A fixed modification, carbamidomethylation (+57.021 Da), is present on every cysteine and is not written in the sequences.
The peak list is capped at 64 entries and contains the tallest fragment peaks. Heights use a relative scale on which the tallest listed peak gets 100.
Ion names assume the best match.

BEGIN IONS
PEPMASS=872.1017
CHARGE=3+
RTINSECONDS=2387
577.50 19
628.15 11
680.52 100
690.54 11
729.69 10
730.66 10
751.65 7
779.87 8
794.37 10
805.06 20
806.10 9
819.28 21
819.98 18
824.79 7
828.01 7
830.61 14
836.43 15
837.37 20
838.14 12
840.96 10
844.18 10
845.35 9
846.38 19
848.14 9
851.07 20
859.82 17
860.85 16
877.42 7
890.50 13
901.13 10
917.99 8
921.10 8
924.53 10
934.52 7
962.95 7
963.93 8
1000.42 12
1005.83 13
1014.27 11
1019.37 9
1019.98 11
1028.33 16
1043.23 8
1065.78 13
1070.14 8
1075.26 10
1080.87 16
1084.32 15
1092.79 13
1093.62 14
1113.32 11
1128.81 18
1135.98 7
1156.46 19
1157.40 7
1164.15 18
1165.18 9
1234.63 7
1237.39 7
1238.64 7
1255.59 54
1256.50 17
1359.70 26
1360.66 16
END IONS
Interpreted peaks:
y6 690.54
y8 890.50
y12 1359.70
y12(2+) 680.52
y14(2+) 794.37
b10 1156.46
b11 1255.59
b17(2+) 962.95
b20(2+) 1128.81
b21(2+) 1164.15
b11-NH3 1238.64
b18(2+) or y9 1019.37
b10 M+1 1157.40
b11 M+1 1256.50
y12 M+1 1360.66
Peptide call: VVFTGTYEMQVPNEEEALFAALR - highly likely
Elemental formula: C118H180N28O37S
Theoretical neutral mass: 2613.2785 Da
Matched intensity: 37%
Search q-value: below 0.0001
Source protein: Diaminopimelate epimerase (dapF, A0AAC9QUD1)
Location: 268-290
Organism: Eubacterium limosum
Observed mass: 2613.283 Da

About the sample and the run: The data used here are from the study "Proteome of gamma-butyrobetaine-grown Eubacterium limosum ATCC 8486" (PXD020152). The sample was taken from Eubacterium limosum. Conditions of this sample: strain: ATCC 8486; genome: CP019962.1; material: cells; treatment: gamma-butyrobetaine as growth substrate; dose: 50 mM; medium: defined anaerobic low salt medium. The proteins underwent trypsin digestion. Instrument: Orbitrap Fusion. Expect fragment mass errors of up to 0.5 m/z.